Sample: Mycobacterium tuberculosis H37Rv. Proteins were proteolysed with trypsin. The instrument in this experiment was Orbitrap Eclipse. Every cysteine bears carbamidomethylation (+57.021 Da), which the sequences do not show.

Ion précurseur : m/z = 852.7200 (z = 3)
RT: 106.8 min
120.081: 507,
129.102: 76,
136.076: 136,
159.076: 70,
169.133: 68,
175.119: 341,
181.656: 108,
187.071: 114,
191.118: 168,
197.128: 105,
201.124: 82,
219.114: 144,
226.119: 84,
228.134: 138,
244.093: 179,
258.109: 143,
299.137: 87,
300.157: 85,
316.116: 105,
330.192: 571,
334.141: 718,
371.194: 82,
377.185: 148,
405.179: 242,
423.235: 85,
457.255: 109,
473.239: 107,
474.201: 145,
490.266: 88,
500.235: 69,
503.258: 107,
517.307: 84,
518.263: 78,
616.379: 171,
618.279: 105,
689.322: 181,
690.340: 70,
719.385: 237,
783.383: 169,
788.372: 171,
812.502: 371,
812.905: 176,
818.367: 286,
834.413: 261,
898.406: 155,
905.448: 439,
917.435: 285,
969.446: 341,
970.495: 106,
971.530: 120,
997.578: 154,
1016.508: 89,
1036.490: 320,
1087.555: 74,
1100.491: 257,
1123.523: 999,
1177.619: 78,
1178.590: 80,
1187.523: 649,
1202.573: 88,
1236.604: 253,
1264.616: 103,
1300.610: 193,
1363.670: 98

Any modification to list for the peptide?
Modifications to report: none.

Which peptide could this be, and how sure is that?
ADEIAFGYSDDGIDAVVEADEQAR, 99%

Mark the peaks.
mz,ion
120.081,F immonium
175.119,y1
818.367,y7
917.435,y8
689.322,y6
136.076,Y immonium
187.071,b2
503.258,y4
618.279,y5
316.116,b3
1016.508,y9
1202.573,y11
300.157,internal IDA
1087.555,y10
159.076,a2
500.235,b5
Further peaks fit a co-eluting peptide: FADALSMADNVM[Oxidation]TFR, 2+, precursor 852.89. Ions: b2 219.114, b3 334.141, b4 405.179, y3 423.235, b5 518.263, y6 783.383, y7 898.406, y8 969.446, y9 1100.491, y10 1187.523, y11 1300.610